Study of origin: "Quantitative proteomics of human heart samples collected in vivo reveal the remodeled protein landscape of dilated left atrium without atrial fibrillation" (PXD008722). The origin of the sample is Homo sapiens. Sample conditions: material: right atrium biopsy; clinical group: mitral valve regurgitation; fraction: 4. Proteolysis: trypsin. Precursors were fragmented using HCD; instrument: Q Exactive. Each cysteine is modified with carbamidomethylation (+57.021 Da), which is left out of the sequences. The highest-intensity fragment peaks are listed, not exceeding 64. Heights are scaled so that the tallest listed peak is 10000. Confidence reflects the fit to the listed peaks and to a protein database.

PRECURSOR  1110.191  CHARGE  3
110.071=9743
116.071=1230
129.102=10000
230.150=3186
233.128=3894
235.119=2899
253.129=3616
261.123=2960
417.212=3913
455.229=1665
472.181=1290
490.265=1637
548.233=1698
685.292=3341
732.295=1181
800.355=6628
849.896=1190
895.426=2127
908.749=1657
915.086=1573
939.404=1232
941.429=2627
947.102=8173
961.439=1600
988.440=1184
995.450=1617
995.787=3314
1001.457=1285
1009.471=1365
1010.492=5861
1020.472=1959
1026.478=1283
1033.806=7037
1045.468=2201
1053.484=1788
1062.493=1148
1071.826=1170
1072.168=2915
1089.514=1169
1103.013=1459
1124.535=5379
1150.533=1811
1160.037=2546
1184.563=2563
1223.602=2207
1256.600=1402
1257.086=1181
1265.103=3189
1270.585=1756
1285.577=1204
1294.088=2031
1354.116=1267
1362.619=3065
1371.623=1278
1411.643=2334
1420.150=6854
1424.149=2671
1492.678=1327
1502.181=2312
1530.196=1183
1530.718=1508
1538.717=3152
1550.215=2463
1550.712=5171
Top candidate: TKPYPW[Oxidation]GDGNHTLFHNSHVNPLPTGYEHP [tentative]
Neutral mass: 3327.551 Da
What each peak is:
116.071	y1
253.129	y2
800.355	y7
1010.492	y9
1124.535	y10
1223.602	y11
849.896	y15^2
1184.563	y21^2
1270.585	y23^2
1371.623	y24^2
1420.150	y25^2
1001.457	y26^3
1550.215	y27^2
1033.806	y27^3
230.150	b2
490.265	b4
961.439	b8
941.429	b16^2
1053.484	b18^2
1103.013	b19^2
1160.037	b20^2
1265.103	b22^2
1538.717	b27^2
235.119	y2-H2O
685.292	y6-H2O
895.426	y8-H2O
1362.619	y24-H2O^2
1411.643	y25-NH3^2
1492.678	y26-H2O^2
1256.600	b22-NH3^2
1530.196	b27-NH3^2
233.128	PY-CO internal
261.123	PY internal
472.181	PW[Oxidation]GD internal
548.233	PTGYE internal
732.295	PYPW[Oxidation]GD internal
110.071	imm H
1550.712	y27^2 M+1